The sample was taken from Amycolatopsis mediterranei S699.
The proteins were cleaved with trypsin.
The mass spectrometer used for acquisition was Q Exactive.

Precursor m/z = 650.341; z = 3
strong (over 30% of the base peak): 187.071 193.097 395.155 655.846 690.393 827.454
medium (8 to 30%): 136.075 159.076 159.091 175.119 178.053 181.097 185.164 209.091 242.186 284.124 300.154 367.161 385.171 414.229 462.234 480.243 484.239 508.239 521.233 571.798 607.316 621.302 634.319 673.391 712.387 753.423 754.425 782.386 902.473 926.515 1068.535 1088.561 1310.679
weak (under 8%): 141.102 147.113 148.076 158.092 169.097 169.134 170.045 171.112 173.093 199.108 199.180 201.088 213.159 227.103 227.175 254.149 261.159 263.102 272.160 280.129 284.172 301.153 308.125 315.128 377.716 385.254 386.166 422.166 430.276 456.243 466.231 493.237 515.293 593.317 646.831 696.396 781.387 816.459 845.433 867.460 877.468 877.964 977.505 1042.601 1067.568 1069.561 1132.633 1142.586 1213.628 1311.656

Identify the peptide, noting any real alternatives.
EPGELLPADTVHPYLAAR, probability 99%

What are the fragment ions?
136.08: immonium Y
141.10: internal PA-CO
158.09: y1-NH3
159.08: internal GE-CO
169.10: internal PA
175.12: y1
187.07: internal GE
199.11: a2
199.18: internal LL-CO
209.09: b2-H2O
227.10: b2
227.18: internal LL
284.12: b3
300.15: internal GEL
385.17: internal PADT
395.16: b4-H2O
414.23: y7++
430.28: y4
484.24: internal PADTV
508.24: b5-H2O
571.80: y10++
607.32: y11++
621.30: b12-H2O++
646.83: y12-H2O++
655.85: y12++
690.39: y6
712.39: y13++
827.45: y7
926.52: y8
1142.59: y10
1213.63: y11
1310.68: y12